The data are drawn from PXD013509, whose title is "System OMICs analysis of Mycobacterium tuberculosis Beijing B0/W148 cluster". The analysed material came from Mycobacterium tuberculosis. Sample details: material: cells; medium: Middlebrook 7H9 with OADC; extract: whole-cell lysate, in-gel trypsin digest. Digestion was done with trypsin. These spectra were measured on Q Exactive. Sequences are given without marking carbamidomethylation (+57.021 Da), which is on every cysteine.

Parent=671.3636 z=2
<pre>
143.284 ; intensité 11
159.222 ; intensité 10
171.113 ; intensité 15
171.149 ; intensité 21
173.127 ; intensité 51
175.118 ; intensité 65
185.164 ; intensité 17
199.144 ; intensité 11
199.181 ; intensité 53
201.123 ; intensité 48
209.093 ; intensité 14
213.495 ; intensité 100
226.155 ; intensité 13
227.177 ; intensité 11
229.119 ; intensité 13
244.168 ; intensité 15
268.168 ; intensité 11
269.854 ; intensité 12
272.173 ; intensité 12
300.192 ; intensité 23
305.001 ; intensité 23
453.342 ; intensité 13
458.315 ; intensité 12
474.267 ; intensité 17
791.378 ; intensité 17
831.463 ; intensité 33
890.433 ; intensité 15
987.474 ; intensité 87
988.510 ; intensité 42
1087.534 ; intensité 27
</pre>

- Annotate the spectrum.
  y1 175.118
y4 474.267
y7 791.378
y8 890.433
y9 987.474
b2 227.177
a2 199.181

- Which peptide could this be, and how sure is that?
  LIQPVAMDEGLR
Chance of being right: 99%

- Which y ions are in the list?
  y1, y4, y7, y8 and y9.

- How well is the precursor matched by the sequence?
  Calculated m/z: 671.3634; error: +0.3 ppm.

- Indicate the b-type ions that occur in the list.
  b2.

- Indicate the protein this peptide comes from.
  Elongation factor Tu (tuf, P9WNN1), residues 365 to 376.